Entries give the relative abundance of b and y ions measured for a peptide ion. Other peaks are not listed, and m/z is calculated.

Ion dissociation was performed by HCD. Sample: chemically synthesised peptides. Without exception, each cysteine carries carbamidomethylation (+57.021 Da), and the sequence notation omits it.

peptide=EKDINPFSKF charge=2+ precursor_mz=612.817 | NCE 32
166.086(56) (y1+)
258.145(12) (b2+)
294.181(34) (y2+)
373.172(31) (b3+)
381.213(33) (y3+)
528.282(10) (y4+)
530.277(59) (b9++)
548.295(21) (y9++)
600.299(20) (b5+)
625.334(100) (y5+)
739.377(39) (y6+)
852.461(20) (y7+)
931.452(15) (b8+)
967.488(74) (y8+)
1059.547(11) (b9+)

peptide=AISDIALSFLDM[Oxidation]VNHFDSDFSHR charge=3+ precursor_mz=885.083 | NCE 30
175.119(15) (y1+)
185.128(46) (b2+)
272.160(10) (b3+)
387.187(62) (b4+)
500.271(20) (b5+)
546.278(21) (y4+)
571.309(23) (b6+)
684.393(5) (b7+)
748.337(20) (y6+)
754.323(17) (y12++)
811.836(13) (y13++)
863.364(11) (y7+)
868.378(18) (y14++)
941.912(41) (y15++)
985.429(92) (y16++)
1010.433(27) (y8+)
1041.971(63) (y17++)
1077.489(100) (y18++)
1134.031(23) (y19++)
1147.492(11) (y9+)
1191.545(12) (y20++)
1235.061(54) (y21++)
1261.534(16) (y10+)

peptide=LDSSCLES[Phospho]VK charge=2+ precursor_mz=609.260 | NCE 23
147.113(17) (y1+)
229.118(71) (b2+)
246.181(6) (y2+)
316.150(15) (b3+)
403.182(4) (b4+)
413.180(18) (y3+)
495.204(32) (y8++)
542.222(10) (y4+)
563.213(5) (b5+)
655.306(19) (y5+)
676.297(5) (b6+)
805.340(6) (b7+)
815.337(21) (y6+)
902.369(29) (y7+)
989.401(100) (y8+)
1104.428(38) (y9+)